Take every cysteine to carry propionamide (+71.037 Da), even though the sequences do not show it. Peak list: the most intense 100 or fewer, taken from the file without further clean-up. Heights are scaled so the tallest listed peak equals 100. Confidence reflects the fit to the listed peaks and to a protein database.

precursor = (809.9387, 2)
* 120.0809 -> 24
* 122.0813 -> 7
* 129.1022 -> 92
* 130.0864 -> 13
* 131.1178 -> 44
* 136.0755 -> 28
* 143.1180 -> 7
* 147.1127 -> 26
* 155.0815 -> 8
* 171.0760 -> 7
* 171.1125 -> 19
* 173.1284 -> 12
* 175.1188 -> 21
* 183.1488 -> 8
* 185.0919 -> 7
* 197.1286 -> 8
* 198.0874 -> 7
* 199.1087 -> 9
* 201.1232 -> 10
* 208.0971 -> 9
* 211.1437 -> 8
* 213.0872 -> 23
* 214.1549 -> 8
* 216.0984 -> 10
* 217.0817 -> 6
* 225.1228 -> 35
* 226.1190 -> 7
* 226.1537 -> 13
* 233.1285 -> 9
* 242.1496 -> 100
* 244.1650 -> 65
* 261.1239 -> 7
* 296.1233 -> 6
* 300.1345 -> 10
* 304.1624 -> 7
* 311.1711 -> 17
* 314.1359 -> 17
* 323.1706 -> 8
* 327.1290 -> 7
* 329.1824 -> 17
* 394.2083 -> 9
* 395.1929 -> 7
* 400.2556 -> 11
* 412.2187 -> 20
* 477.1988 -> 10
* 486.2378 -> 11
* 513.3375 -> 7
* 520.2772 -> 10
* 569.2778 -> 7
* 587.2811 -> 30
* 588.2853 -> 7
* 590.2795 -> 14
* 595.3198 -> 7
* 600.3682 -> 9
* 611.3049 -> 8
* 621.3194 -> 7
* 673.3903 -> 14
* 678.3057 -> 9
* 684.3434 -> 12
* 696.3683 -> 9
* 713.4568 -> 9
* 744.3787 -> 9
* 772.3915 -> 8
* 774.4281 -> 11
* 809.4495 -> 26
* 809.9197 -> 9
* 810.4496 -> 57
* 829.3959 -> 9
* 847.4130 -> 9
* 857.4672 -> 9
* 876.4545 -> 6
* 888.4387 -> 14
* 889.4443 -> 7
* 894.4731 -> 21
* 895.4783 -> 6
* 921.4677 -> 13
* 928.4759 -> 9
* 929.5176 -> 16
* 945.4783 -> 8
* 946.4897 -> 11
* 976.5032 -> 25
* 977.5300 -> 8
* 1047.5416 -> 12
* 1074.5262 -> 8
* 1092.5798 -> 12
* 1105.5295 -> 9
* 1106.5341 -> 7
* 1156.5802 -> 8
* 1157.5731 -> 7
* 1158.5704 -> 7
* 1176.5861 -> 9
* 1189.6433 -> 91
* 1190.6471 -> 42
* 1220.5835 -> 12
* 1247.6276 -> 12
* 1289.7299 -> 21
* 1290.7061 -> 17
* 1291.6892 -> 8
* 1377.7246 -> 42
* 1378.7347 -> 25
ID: LQSTPYSELSIGVPK
Confidence in the match: 0.99
Mods: none | Formula: C73H119N17O24 | Mass error: +0.9 ppm | Intensity explained: 47% | Protein match: proton-translocating NAD(P)(+) transhydrogenase (PANT1444_LOCUS2863, A0A7S0E2C6) | Location: 31-45 | Specificity: one end was not made by the enzyme | Residues the ladder does not order: L1-Q2, S7-E8, G12-V13
Labelled peaks: 129.1022 (y1-H2O), 130.0864 (y1-NH3), 136.0755 (imm. Y), 147.1127 (y1), 214.1549 (a2), 225.1228 (b2-NH3), 226.1537 (y2-H2O), 242.1496 (b2), 244.1650 (y2), 311.1711 (b3-H2O), 329.1824 (b3), 400.2556 (y4), 412.2187 (b4-H2O), 477.1988 (internal-PYSE), 513.3375 (y5), 590.2795 (internal-PYSEL), 595.3198 (y11(2+)), 600.3682 (y6), 713.4568 (y7), 744.3787 (y14-H2O(2+)), 929.5176 (y9), 1092.5798 (y10), 1189.6433 (y11), 1190.6471 (y11 isotope), 1290.7061 (y12), 1377.7246 (y13), 1378.7347 (y13 isotope)

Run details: Recorded for this sample: method: Q Exactive HF. Peptides were produced with trypsin as the protease. Acquired with HCD fragmentation.